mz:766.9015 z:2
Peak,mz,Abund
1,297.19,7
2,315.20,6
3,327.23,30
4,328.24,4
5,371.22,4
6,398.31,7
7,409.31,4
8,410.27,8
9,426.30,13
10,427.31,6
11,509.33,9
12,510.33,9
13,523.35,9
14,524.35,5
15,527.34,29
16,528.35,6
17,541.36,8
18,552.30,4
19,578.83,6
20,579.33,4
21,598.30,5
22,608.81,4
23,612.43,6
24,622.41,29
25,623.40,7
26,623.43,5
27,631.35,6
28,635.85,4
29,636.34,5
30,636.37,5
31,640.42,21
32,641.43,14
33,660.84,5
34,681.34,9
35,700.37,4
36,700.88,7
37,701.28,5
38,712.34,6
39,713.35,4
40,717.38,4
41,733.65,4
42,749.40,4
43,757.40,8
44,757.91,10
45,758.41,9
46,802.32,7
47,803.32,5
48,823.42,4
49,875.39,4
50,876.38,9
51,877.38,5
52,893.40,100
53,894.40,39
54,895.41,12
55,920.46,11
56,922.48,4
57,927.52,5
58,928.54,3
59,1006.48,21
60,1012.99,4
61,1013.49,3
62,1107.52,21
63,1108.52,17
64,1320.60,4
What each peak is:
y4: 552.30
y5 +E: 681.34
y7 +PD: 893.40
y8 +L: 1006.48
y9 +T: 1107.52
y11 +NV: 1320.60
y11++: 660.84
y12++ +I: 717.38
b3 +VIN: 327.23
b4 +V: 426.30
b5 +T: 527.34
b6 +L: 640.42
y7-H2O: 875.39
y7-NH3: 876.38
b4-NH3: 409.31
b5-H2O: 509.33
b6-H2O: 622.41
a4: 398.31
a6: 612.43
precursor-H2O++: 757.91
b5 13C: 528.35
y7-NH3 13C: 877.38
y7 13C: 894.40
y9 13C: 1108.52
Best candidate: VINVTLPDEKQNY
Assignment confidence: secure
PTMs: none; Formula: C68H109N17O23; Precursor error: +0.1 ppm; Bonds covered: 8 of 12; Protein's organism: Homo sapiens; Residues the ladder does not order: P7-D8, K10-Y13

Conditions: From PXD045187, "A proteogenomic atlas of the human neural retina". The sample was sourced from Homo sapiens. Conditions of this sample: material: neural retina; clinical group: healthy (no visual impairment). Proteins were cut into peptides with chymotrypsin. Instrument for these spectra: timsTOF Pro 2. Expect fragment mass errors of up to 0.5 m/z.